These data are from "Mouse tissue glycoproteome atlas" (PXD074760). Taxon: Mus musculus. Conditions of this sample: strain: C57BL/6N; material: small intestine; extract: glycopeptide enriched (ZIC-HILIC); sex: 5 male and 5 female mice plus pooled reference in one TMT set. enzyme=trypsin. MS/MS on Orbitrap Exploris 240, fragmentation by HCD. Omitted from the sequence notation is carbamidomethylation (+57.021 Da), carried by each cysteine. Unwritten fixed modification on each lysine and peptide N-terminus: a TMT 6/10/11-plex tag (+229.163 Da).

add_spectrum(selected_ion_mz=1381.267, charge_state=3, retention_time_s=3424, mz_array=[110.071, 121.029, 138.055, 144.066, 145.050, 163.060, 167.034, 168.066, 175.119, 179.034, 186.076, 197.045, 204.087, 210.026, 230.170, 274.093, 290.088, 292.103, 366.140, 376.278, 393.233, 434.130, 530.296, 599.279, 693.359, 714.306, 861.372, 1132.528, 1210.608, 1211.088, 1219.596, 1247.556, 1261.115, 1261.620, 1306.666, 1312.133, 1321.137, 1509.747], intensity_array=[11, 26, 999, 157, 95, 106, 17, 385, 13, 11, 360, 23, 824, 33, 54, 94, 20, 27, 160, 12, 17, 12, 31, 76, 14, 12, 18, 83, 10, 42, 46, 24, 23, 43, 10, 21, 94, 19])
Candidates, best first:
  YHYNGTLLDGTLFDSSYSR plus an N-glycan near 1703 Da; its composition is open, taking the precursor as the M+1 isotope peak, strong, 90%
Ions assigned: [(175.12, "y1"), (599.28, "y5"), (714.31, "y6"), (861.37, "y7"), (1132.53, "y10"), (1247.56, "y11"), (393.23, "b1"), (530.30, "b2"), (693.36, "b3"), (1306.67, "b9"), (138.06, "ox HexNAc fragment"), (144.07, "ox HexNAc fragment"), (168.07, "ox HexNAc-2H2O"), (186.08, "ox HexNAc-H2O"), (204.09, "ox HexNAc"), (366.14, "ox HexHexNAc"), (1219.60, "Y0++"), (1321.14, "Y1++"), (110.07, "immonium H"), (230.17, "tag ion")]